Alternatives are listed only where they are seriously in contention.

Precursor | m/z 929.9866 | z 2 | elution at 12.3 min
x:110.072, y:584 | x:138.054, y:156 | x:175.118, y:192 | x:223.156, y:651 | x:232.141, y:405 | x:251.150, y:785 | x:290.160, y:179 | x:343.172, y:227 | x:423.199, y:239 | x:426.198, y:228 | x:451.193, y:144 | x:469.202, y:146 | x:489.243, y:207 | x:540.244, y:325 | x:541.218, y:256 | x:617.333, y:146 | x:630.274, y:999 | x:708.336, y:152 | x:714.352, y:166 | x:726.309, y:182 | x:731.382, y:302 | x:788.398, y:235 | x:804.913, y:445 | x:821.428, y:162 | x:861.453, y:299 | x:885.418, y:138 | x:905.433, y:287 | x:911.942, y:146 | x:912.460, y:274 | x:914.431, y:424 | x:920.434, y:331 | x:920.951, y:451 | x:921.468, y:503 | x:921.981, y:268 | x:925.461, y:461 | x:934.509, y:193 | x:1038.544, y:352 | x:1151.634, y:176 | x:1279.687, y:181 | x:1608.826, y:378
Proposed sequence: HLGGSQQLLH[+57.0215]NKQEGR
Estimated confidence: more likely than not
Annotation: 110.07 -> Imm-H; 175.12 -> y1; 223.16 -> a2; 232.14 -> y2; 251.15 -> b2; 290.16 -> b3-H2O; 343.17 -> y3-H2O; 489.24 -> y4; 617.33 -> y5; 708.34 -> b7; 714.35 -> y6-NH3; 731.38 -> y6; 804.91 -> y14^2+; 821.43 -> b8; 861.45 -> y15^2+; 921.47 -> p-NH3^2+; 925.46 -> y7; 934.51 -> b9; 1038.54 -> y8; 1151.63 -> y9; 1279.69 -> y10; 1608.83 -> y14

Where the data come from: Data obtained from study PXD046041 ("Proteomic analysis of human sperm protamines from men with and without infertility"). The sample under study is from Homo sapiens. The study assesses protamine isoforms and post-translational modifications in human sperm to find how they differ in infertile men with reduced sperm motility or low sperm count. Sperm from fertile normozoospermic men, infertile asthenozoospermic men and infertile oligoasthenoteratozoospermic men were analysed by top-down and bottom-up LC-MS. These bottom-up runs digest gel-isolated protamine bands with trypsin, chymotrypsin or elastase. Sample conditions: material: sperm; extract: acid-extracted protamines, gel bands of protamine 1 and 2. Proteins were subjected to digestion with trypsin. Recorded on Orbitrap Fusion Lumos.